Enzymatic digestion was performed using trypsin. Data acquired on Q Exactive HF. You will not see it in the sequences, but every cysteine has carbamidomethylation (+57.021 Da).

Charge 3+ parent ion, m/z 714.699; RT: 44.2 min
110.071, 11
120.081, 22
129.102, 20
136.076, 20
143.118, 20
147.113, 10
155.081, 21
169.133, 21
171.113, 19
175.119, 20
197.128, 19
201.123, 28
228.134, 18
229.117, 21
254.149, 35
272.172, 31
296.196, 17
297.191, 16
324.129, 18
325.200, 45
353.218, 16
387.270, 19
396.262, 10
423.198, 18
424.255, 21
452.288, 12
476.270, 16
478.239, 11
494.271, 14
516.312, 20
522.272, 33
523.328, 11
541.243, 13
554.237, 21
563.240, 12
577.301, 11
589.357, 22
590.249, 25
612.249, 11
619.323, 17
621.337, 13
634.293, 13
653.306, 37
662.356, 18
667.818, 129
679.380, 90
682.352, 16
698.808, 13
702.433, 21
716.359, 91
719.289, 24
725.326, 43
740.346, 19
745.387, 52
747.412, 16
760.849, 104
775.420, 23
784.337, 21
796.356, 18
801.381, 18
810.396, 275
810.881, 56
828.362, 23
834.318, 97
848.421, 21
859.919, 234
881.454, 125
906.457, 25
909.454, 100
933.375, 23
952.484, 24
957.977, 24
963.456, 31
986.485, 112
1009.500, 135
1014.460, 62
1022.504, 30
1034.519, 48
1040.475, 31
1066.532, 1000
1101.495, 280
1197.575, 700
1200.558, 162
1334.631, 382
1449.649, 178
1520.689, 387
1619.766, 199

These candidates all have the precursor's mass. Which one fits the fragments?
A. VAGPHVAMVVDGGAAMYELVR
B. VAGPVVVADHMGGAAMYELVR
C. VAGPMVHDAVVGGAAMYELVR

B; VAGPVVVADHMGGAAMYELVR.

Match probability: 0.99
Fragment assignments:
| m/z | ion |
|---|---|
| 110.071 | immonium H |
| 136.076 | immonium Y |
| 143.118 | a2+ |
| 155.081 | internal GP |
| 169.133 | internal PV-CO |
| 171.113 | b2+ |
| 175.119 | y1+ |
| 197.128 | internal PV |
| 228.134 | b3+ |
| 254.149 | internal GPV |
| 296.196 | internal PVV |
| 324.129 | internal ADH |
| 353.218 | internal GPVV |
| 387.270 | y3+ |
| 396.262 | a5+ |
| 423.198 | internal VADH |
| 424.255 | b5+ |
| 516.312 | y4+ |
| 523.328 | b6+ |
| 662.356 | y5-NH3+ |
| 667.818 | y12++ |
| 679.380 | y5+ |
| 725.326 | y13++ |
| 760.849 | y14++ |
| 801.381 | y15-H2O++ |
| 810.396 | y15++ |
| 859.919 | y16++ |
| 881.454 | y7+ |
| 909.454 | y17++ |
| 952.484 | y8+ |
| 957.977 | y18++ |
| 986.485 | y19++ |
| 1009.500 | y9+ |
| 1066.532 | y10+ |
| 1197.575 | y11+ |
| 1334.631 | y12+ |
| 1449.649 | y13+ |
| 1520.689 | y14+ |
| 1619.766 | y15+ |
Looks chimeric with: YVVMSTDLGELVDEGEDNR (3+, m/z 714.33): y5+ 590.249, y6+ 719.289, b7+ 796.356, y7+ 834.318